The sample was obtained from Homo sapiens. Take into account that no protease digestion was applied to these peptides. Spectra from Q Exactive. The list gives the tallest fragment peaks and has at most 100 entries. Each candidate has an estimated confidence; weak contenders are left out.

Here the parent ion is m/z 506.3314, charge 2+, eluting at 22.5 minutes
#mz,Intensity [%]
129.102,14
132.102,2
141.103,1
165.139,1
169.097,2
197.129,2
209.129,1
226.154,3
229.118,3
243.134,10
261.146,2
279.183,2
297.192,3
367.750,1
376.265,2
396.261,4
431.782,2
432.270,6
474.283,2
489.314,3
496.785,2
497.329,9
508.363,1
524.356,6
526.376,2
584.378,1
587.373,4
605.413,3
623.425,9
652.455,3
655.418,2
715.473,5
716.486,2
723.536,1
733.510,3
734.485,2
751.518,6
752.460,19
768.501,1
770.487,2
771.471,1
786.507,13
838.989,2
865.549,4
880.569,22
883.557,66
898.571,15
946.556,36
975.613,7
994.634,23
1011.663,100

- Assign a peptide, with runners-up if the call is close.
  1. KPAKVKVEL (confidence 99%)

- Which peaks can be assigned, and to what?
  132.102	y1
141.103	internal-PA-CO
169.097	internal-PA
209.129	b2-NH3
226.154	b2
229.118	internal-VE
243.134	y2-H2O
261.146	y2
279.183	b3-H2O
297.192	b3
367.750	b7-NH3^2
376.265	b7^2
396.261	internal-PAKV
431.782	b8-H2O^2
432.270	b8-NH3^2
497.329	precursor-H2O^2
524.356	b5
587.373	y5
623.425	internal-PAKVKV
652.455	b6
715.473	y6
733.510	b7-H2O
734.485	b7-NH3
751.518	b7
768.501	y7-H2O
786.507	y7
865.549	y8-H2O
880.569	b8
883.557	y8
1011.663	precursor

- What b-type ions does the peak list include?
  b2, b3, b5, b6, b7 and b8.

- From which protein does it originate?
  HMG domain-containing protein 3 (HMGXB3, Q12766), residues 349 to 357.

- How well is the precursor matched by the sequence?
  The calculated m/z comes out at 506.3317, for an error of -0.6 ppm.

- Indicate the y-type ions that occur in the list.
  y1, y2, y5, y6, y7 and y8.